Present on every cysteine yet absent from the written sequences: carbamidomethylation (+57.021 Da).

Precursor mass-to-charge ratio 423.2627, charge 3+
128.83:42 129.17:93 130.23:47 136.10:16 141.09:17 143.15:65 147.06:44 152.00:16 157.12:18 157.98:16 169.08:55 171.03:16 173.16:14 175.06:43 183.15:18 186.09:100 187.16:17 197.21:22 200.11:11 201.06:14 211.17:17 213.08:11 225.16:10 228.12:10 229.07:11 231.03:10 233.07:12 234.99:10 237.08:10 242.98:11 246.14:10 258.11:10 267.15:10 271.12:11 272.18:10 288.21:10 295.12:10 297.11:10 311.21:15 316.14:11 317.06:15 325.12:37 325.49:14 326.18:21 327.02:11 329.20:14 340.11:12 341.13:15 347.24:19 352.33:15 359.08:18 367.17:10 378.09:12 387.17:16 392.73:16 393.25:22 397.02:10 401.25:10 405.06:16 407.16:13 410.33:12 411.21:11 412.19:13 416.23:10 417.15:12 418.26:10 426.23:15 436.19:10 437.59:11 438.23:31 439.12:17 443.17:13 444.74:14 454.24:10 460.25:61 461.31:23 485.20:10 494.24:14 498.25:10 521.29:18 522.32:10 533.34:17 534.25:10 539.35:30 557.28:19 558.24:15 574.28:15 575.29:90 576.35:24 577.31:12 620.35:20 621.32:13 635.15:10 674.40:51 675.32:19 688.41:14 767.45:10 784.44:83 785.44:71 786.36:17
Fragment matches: [(147.06, "y1 +K"), (246.14, "y2 +V"), (347.24, "y3 +T"), (460.25, "y4 +I"), (574.28, "y5 +N"), (784.44, "y7 +PL"), (392.73, "y7^2+"), (186.09, "b2 +GQ"), (228.12, "y2-H2O"), (329.20, "y3-H2O"), (271.12, "a3")]
Likeliest peptide: GQIGKPLNITVK [99%]
Monoisotopic mass: 1266.7660 Da
Share of listed intensity explained: 18%
Protein match: Peptidase S1 and S6, chymotrypsin/Hap (Tery_4416, Q10WH0)
Organism: Trichodesmium erythraeum
Neutral mass: 1266.766 Da

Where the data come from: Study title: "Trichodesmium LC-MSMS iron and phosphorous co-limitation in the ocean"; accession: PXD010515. Organism(s): Trichodesmium erythraeum IMS101. The sample: strain: IMS101. The digest was prepared with trypsin. The mass spectrometer used for acquisition was Orbitrap Fusion. Low-resolution MS/MS; allow 0.5 m/z on fragment masses.